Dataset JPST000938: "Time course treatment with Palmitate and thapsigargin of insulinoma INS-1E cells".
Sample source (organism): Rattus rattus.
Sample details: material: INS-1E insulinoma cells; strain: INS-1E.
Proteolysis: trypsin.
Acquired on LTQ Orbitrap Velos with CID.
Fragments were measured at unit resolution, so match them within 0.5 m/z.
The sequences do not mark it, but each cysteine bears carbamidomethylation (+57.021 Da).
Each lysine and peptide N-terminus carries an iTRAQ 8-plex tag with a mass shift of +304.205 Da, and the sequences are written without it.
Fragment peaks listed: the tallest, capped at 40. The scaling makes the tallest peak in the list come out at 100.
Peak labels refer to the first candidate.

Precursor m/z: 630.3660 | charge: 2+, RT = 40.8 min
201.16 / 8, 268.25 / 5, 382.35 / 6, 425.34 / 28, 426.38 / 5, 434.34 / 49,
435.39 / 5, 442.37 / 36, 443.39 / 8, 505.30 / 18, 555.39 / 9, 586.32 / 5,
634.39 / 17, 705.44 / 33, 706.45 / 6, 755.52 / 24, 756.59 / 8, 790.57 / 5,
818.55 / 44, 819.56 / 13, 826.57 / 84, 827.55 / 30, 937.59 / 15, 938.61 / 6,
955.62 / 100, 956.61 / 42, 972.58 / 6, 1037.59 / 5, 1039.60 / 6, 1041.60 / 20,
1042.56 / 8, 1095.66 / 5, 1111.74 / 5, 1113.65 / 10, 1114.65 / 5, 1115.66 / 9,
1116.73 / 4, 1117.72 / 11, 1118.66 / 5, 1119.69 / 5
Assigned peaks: {"y4-NH3": 425.34, "y4-NH3+i": 426.38, "b1": 434.34, "b1+i": 435.39, "y4": 442.37, "y4+i": 443.39, "b2": 505.30, "y5": 555.39, "b3": 634.39, "b4": 705.44, "b4+i": 706.45, "y7": 755.52, "y7+i": 756.59, "a5": 790.57, "b5": 818.55, "b5+i": 819.56, "y8": 826.57, "y8+i": 827.55, "b7": 972.58}
Ranking:
* EAEALPGLR [very strong]
Chemical formula: C48[13C]7H94N15[15N]O17; Error: -1.1 ppm; Bonds covered: 6 of 8; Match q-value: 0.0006